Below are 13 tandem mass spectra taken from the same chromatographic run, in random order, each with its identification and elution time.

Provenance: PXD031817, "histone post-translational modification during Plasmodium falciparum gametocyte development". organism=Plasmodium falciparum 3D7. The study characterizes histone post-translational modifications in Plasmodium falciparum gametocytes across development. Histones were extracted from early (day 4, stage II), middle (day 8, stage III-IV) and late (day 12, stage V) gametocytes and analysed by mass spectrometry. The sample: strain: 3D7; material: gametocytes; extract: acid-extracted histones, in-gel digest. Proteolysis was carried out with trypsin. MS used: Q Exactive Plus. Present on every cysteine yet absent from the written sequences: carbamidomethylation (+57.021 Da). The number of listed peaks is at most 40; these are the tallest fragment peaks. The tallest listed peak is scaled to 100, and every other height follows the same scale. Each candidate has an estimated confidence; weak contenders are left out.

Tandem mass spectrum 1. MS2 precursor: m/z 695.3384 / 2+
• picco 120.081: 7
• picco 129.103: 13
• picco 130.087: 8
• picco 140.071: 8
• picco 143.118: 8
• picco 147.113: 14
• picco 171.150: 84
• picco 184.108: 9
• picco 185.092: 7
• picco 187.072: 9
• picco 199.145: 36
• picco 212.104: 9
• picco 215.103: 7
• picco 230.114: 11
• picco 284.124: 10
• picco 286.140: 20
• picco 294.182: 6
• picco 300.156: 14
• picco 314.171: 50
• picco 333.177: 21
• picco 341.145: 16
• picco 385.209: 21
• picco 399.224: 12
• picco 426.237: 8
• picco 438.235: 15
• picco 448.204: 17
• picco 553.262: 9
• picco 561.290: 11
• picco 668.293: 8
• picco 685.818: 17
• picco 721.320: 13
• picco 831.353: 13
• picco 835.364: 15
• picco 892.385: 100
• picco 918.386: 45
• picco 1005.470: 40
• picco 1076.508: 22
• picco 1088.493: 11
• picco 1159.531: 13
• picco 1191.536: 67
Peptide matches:
1. VVDALGNCIDGEK (prob. 99%)
Peak identities: 147.11 = y1, 333.18 = y3, 448.20 = y4, 561.29 = y5, 721.32 = y6, 835.36 = y7, 892.39 = y8, 1005.47 = y9, 1076.51 = y10, 1191.54 = y11, 199.15 = b2, 314.17 = b3, 385.21 = b4, 129.10 = y1-H2O, 130.09 = y1-NH3, 171.15 = a2, 187.07 = internal DA, 215.10 = internal VD, 286.14 = internal VDA, 300.16 = internal DAL, 399.22 = internal VDAL
RT (min): 16.9

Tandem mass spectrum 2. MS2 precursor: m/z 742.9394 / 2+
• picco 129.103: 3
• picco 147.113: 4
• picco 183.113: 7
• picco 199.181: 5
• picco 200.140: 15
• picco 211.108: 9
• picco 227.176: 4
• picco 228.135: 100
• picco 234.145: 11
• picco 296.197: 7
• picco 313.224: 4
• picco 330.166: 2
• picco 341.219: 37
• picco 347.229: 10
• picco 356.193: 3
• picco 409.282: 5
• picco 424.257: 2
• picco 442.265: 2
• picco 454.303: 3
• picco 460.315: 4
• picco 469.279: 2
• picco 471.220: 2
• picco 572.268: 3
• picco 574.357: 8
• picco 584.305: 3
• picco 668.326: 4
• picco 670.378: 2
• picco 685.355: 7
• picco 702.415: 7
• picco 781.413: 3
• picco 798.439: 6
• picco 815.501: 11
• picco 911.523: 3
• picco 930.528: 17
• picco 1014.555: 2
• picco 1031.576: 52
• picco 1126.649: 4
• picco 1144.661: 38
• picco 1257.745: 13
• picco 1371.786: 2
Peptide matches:
1. INILTDLQNILSK (prob. 99%)
Peak identities: 147.11 = y1, 234.15 = y2, 347.23 = y3, 460.32 = y4, 574.36 = y5, 702.42 = y6, 815.50 = y7, 930.53 = y8, 1031.58 = y9, 1144.66 = y10, 1257.75 = y11, 1371.79 = y12, 228.14 = b2, 341.22 = b3, 454.30 = b4, 670.38 = b6, 911.52 = b8, 129.10 = y1-H2O, 1014.56 = y9-NH3, 1126.65 = y10-H2O, 211.11 = b2-NH3, 200.14 = a2, 313.22 = a3, 199.18 = internal IL-CO, 227.18 = internal IL, 330.17 = internal LTD, 356.19 = internal LQN, 442.27 = internal NILT, 469.28 = internal LQNI, 471.22 = internal DLQN
RT (min): 23.2

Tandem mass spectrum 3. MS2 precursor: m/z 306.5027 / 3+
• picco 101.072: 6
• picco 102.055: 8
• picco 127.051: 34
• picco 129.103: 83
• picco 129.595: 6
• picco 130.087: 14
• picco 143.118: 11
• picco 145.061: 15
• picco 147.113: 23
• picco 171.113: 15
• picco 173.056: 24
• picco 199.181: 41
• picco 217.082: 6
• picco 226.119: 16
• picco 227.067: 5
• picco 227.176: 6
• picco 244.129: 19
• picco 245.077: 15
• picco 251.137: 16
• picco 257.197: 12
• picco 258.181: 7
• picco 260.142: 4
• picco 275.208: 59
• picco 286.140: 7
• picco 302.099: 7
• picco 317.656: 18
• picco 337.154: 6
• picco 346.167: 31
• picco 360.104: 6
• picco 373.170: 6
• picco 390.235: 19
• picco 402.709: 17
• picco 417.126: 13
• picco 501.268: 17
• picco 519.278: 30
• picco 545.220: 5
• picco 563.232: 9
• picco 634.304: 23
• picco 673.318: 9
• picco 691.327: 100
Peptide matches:
1. ILGDEDKK (prob. 99%)
Peak identities: 147.11 = y1, 275.21 = y2, 390.24 = y3, 519.28 = y4, 260.14 = y4++, 634.30 = y5, 317.66 = y5++, 691.33 = y6, 346.17 = y6++, 402.71 = y7++, 227.18 = b2, 129.10 = y1-H2O, 130.09 = y1-NH3, 257.20 = y2-H2O, 258.18 = y2-NH3, 129.60 = y2-NH3++, 501.27 = y4-H2O, 251.14 = y4-H2O++, 673.32 = y6-H2O, 199.18 = a2, 143.12 = internal LG-CO, 145.06 = internal GD-CO, 171.11 = internal LG, 173.06 = internal GD, 217.08 = internal DE-CO, 227.07 = internal DE-H2O, 244.13 = internal DK, 245.08 = internal DE, 286.14 = internal LGD, 302.10 = internal GDE, 360.10 = internal DED, 373.17 = internal EDK, 417.13 = internal GDED, 102.06 = E immonium
RT (min): 6.7

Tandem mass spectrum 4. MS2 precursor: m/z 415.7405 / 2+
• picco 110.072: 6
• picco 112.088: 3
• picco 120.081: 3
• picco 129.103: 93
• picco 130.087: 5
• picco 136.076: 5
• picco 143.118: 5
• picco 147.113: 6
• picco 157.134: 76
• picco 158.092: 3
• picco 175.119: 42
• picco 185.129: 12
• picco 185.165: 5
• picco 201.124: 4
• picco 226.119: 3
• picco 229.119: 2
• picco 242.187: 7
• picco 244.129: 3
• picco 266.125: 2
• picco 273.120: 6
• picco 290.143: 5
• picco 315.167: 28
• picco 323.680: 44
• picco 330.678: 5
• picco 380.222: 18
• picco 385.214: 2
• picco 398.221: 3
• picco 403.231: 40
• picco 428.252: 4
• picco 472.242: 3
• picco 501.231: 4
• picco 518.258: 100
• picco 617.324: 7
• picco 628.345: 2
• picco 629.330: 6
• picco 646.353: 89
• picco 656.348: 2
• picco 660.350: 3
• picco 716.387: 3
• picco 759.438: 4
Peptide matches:
1. ALKDIDR (prob. 99%)
Peak identities: 175.12 = y1, 290.14 = y2, 403.23 = y3, 518.26 = y4, 646.35 = y5, 323.68 = y5++, 759.44 = y6, 380.22 = y6++, 185.13 = b2, 428.25 = b4, 158.09 = y1-NH3, 273.12 = y2-NH3, 501.23 = y4-NH3, 628.35 = y5-H2O, 629.33 = y5-NH3, 315.17 = y5-NH3++, 157.13 = a2, 201.12 = internal DI-CO, 229.12 = internal DI, 242.19 = internal LK, 244.13 = internal KD, 472.24 = internal KDID, 112.09 = R-NH3 immonium
RT (min): 7.5

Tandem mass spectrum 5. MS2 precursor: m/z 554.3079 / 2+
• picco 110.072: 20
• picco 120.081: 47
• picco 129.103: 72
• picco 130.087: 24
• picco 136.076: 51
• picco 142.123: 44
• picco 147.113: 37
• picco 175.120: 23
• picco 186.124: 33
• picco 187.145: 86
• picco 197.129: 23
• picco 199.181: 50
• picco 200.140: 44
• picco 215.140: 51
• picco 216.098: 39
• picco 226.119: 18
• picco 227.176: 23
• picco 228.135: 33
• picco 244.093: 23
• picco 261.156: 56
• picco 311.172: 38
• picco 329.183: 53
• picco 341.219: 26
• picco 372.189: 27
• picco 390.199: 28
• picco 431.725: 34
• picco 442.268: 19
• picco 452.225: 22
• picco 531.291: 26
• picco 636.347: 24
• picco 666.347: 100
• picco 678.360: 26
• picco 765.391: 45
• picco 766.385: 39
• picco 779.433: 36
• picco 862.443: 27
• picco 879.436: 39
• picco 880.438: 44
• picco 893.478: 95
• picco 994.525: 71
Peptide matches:
1. ITNILYENK (prob. 99%)
Peak identities: 147.11 = y1, 261.16 = y2, 390.20 = y3, 666.35 = y5, 779.43 = y6, 893.48 = y7, 994.53 = y8, 215.14 = b2, 329.18 = b3, 442.27 = b4, 129.10 = y1-H2O, 130.09 = y1-NH3, 372.19 = y3-H2O, 197.13 = b2-H2O, 311.17 = b3-H2O, 187.15 = a2, 199.18 = internal IL-CO, 200.14 = internal NI-CO, 216.10 = internal TN, 227.18 = internal IL, 228.14 = internal NI, 244.09 = internal EN, 341.22 = internal NIL, 136.08 = Y immonium
RT (min): 16.8

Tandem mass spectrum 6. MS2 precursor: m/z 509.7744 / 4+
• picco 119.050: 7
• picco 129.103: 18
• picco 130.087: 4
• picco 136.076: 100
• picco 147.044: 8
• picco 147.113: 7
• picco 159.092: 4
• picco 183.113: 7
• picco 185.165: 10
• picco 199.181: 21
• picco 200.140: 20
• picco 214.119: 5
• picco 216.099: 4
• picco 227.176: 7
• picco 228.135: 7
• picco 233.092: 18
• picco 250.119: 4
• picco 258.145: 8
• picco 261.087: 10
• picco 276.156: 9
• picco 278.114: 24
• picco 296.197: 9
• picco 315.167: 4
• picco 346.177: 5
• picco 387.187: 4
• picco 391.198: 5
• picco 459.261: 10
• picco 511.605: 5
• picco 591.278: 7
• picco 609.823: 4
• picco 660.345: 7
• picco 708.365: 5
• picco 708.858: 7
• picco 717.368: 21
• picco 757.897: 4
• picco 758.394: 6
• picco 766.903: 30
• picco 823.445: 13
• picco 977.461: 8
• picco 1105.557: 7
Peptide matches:
1. YNLIVNTLKEEKWEEK (prob. 99%)
Peak identities: 147.11 = y1, 276.16 = y2, 591.28 = y4, 977.46 = y7, 1105.56 = y8, 609.82 = y9++, 660.35 = y10++, 717.37 = y11++, 766.90 = y12++, 511.61 = y12+++, 823.45 = y13++, 278.11 = b2, 391.20 = b3, 129.10 = y1-H2O, 130.09 = y1-NH3, 258.15 = y2-H2O, 387.19 = y3-H2O, 708.37 = y11-H2O++, 708.86 = y11-NH3++, 757.90 = y12-H2O++, 758.39 = y12-NH3++, 261.09 = b2-NH3, 250.12 = a2, 199.18 = internal LI-CO, 200.14 = internal NL-CO, 214.12 = internal VN, 216.10 = internal NT, 227.18 = internal LI, 228.14 = internal NL, 315.17 = internal VNT, 136.08 = Y immonium, 159.09 = W immonium
RT (min): 20.3

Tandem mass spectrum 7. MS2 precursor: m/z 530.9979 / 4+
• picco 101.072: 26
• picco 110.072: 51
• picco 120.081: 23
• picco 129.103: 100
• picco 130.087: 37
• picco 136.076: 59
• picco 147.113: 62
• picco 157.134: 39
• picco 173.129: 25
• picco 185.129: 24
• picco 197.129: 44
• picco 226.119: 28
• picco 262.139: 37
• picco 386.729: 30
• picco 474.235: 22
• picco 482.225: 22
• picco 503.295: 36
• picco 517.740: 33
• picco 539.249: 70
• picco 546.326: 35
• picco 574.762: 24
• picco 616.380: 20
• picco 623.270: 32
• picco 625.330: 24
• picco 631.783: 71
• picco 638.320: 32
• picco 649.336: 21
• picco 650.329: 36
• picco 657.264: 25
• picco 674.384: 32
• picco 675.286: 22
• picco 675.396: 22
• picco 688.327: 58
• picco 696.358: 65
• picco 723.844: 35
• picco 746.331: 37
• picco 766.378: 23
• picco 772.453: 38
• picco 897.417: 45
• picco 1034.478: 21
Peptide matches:
1. NKEDSTALNNHMQVGGYDK (prob. 99%)
Peak identities: 147.11 = y1, 262.14 = y2, 482.23 = y4, 539.25 = y5, 638.32 = y6, 766.38 = y7, 897.42 = y8, 1034.48 = y9, 517.74 = y9++, 574.76 = y10++, 631.78 = y11++, 688.33 = y12++, 723.84 = y13++, 675.29 = b6, 746.33 = b7, 129.10 = y1-H2O, 130.09 = y1-NH3, 623.27 = y11-NH3++, 226.12 = b2-NH3, 157.13 = internal AL-CO, 185.13 = internal AL, 101.07 = Q immonium, 110.07 = H immonium, 136.08 = Y immonium
RT (min): 12.7

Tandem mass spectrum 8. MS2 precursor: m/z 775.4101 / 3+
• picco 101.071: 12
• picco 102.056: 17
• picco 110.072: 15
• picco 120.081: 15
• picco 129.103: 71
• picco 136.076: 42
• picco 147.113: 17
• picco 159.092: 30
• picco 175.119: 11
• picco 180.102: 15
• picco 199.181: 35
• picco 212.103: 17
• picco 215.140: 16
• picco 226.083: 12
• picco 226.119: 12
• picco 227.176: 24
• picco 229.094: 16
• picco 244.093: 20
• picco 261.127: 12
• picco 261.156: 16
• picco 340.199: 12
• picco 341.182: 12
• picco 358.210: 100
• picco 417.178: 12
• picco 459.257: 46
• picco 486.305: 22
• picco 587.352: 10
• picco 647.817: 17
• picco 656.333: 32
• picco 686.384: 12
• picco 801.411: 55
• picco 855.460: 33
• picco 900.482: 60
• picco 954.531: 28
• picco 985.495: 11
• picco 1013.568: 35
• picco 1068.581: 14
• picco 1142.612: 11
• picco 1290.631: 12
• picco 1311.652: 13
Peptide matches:
1. KLLENEQVNNELVDNITPNK (prob. 99%)
Peak identities: 147.11 = y1, 261.16 = y2, 358.21 = y3, 459.26 = y4, 686.38 = y6, 801.41 = y7, 900.48 = y8, 1013.57 = y9, 1142.61 = y10, 855.46 = b7, 954.53 = b8, 1068.58 = b9, 1311.65 = b11, 656.33 = b11++, 129.10 = y1-H2O, 340.20 = y3-H2O, 341.18 = y3-NH3, 647.82 = b11-NH3++, 199.18 = internal LL-CO, 212.10 = internal PN, 215.14 = internal IT, 226.08 = internal EN-H2O, 227.18 = internal LL, 229.09 = internal NN, 244.09 = internal EN, 101.07 = Q immonium, 102.06 = E immonium
RT (min): 20.0

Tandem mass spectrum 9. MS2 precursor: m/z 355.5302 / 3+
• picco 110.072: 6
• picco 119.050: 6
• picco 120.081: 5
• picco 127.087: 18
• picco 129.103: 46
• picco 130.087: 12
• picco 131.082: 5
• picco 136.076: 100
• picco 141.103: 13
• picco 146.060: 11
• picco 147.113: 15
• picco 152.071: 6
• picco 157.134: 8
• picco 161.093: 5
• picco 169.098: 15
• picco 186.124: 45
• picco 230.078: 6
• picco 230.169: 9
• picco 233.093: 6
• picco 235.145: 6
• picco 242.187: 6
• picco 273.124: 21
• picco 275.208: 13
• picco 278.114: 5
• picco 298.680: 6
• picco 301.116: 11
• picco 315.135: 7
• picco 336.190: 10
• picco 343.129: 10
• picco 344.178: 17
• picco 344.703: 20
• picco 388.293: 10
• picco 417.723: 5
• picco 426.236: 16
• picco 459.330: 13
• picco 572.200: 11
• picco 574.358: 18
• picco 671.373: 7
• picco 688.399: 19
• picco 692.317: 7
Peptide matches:
1. NVYNDALKK (prob. 99%)
Peak identities: 147.11 = y1, 275.21 = y2, 388.29 = y3, 459.33 = y4, 230.17 = y4++, 574.36 = y5, 688.40 = y6, 344.70 = y6++, 426.24 = y7++, 129.10 = y1-H2O, 130.09 = y1-NH3, 671.37 = y6-NH3, 336.19 = y6-NH3++, 417.72 = y7-NH3++, 186.12 = a2, 230.08 = internal ND, 242.19 = internal LK, 278.11 = internal YN, 301.12 = internal NDA, 136.08 = Y immonium
RT (min): 10.3

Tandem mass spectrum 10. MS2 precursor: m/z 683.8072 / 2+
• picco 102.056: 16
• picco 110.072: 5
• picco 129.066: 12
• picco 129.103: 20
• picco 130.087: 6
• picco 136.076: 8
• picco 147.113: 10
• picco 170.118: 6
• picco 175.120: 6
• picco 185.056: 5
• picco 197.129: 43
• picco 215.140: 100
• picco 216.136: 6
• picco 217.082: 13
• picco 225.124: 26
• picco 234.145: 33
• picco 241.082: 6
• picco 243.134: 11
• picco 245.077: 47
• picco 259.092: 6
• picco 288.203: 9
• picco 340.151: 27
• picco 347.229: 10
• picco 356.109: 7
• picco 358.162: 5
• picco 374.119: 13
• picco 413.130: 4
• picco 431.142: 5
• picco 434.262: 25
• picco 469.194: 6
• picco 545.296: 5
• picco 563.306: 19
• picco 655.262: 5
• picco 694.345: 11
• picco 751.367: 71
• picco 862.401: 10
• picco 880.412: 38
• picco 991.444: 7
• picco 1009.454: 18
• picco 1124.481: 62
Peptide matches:
1. EIDEEGMESISK (prob. 99%)
Peak identities: 147.11 = y1, 234.15 = y2, 347.23 = y3, 434.26 = y4, 563.31 = y5, 694.35 = y6, 751.37 = y7, 880.41 = y8, 1009.45 = y9, 1124.48 = y10, 243.13 = b2, 358.16 = b3, 129.10 = y1-H2O, 130.09 = y1-NH3, 216.14 = y2-H2O, 545.30 = y5-H2O, 862.40 = y8-H2O, 991.44 = y9-H2O, 225.12 = b2-H2O, 340.15 = b3-H2O, 469.19 = b4-H2O, 655.26 = b6-H2O, 102.06 = a1, 215.14 = a2, 217.08 = internal ES, 241.08 = internal EE-H2O, 245.08 = internal DE, 259.09 = internal EE, 356.11 = internal DEE-H2O, 374.12 = internal DEE, 431.14 = internal DEEG
RT (min): 16.5

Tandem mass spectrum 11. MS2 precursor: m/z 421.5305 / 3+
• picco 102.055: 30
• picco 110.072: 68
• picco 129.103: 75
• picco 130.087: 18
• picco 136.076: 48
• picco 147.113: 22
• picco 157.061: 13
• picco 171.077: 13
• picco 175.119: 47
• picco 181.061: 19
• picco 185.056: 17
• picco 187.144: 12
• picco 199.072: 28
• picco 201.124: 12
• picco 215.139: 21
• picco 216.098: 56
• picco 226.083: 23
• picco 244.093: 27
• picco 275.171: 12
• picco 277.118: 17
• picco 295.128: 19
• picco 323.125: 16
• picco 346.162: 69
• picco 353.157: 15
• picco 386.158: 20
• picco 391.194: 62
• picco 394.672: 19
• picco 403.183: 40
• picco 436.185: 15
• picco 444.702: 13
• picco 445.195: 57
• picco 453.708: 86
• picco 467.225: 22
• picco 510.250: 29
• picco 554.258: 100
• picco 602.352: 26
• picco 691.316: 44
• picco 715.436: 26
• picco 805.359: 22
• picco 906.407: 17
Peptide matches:
1. NEITNHYSER (prob. 99%)
Peak identities: 175.12 = y1, 391.19 = y3, 554.26 = y4, 691.32 = y5, 346.16 = y5++, 805.36 = y6, 403.18 = y6++, 906.41 = y7, 453.71 = y7++, 510.25 = y8++, 244.09 = b2, 394.67 = y6-NH3++, 444.70 = y7-H2O++, 445.20 = y7-NH3++, 226.08 = b2-H2O, 216.10 = a2, 187.14 = internal IT-CO, 215.14 = internal IT, 353.16 = internal TNH, 102.06 = E immonium, 110.07 = H immonium, 136.08 = Y immonium
RT (min): 9.0

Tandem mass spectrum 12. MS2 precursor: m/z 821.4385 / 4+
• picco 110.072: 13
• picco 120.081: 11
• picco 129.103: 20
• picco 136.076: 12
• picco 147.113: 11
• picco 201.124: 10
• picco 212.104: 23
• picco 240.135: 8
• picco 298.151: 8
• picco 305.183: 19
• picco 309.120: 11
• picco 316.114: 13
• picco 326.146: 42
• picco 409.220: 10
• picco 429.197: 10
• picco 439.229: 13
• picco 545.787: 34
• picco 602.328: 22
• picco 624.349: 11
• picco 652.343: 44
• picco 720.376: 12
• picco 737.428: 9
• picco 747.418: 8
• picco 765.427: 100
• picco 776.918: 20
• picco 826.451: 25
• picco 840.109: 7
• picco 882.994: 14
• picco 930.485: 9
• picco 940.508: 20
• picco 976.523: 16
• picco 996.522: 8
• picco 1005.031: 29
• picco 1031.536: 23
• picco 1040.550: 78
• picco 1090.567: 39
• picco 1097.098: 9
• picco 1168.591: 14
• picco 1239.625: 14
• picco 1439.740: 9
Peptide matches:
1. SAIHSGVLPNNIAEDIVLSIAHTHNNFIGTK (prob. 99%)
Peak identities: 147.11 = y1, 305.18 = y3, 930.49 = y8, 1031.54 = y9, 1168.59 = y10, 1239.63 = y11, 1439.74 = y13, 720.38 = y13++, 776.92 = y14++, 826.45 = y15++, 882.99 = y16++, 940.51 = y17++, 1005.03 = y18++, 1040.55 = y19++, 1097.10 = y20++, 840.11 = y23+++, 409.22 = b4, 652.34 = b7, 765.43 = b8, 976.52 = b10, 1090.57 = b11, 545.79 = b11++, 602.33 = b12++, 129.10 = y1-H2O, 201.12 = y4-NH3++, 996.52 = y18-NH3++, 747.42 = b8-H2O, 624.35 = a7, 737.43 = a8, 212.10 = internal PN, 316.11 = internal AED, 326.15 = internal PNN, 429.20 = internal IAED, 439.23 = internal LPNN, 110.07 = H immonium, 120.08 = F immonium
RT (min): 22.4

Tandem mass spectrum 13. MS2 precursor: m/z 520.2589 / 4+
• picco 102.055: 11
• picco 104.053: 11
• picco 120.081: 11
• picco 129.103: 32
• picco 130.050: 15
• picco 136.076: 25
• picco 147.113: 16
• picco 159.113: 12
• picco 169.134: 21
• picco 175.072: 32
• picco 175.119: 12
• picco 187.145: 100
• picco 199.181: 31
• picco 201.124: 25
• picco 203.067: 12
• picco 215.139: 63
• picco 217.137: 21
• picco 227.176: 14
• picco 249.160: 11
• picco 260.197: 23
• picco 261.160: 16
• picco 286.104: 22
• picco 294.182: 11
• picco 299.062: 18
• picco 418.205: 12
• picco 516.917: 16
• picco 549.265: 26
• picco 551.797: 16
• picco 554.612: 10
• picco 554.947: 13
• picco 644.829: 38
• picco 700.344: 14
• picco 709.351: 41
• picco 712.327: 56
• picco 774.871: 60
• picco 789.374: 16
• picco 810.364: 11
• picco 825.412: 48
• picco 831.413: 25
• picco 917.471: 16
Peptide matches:
1. DSTLIMEGEGKKEEINER (prob. 99%)
Peak identities: 175.12 = y1, 418.21 = y3, 789.37 = y6, 917.47 = y7, 551.80 = y9++, 644.83 = y11++, 709.35 = y12++, 774.87 = y13++, 516.92 = y13+++, 831.41 = y14++, 554.61 = y14+++, 203.07 = b2, 700.34 = y12-H2O++, 286.10 = b3-H2O, 175.07 = a2, 102.06 = E immonium, 104.05 = M immonium, 554.95 = y14+++ isotope
RT (min): 14.6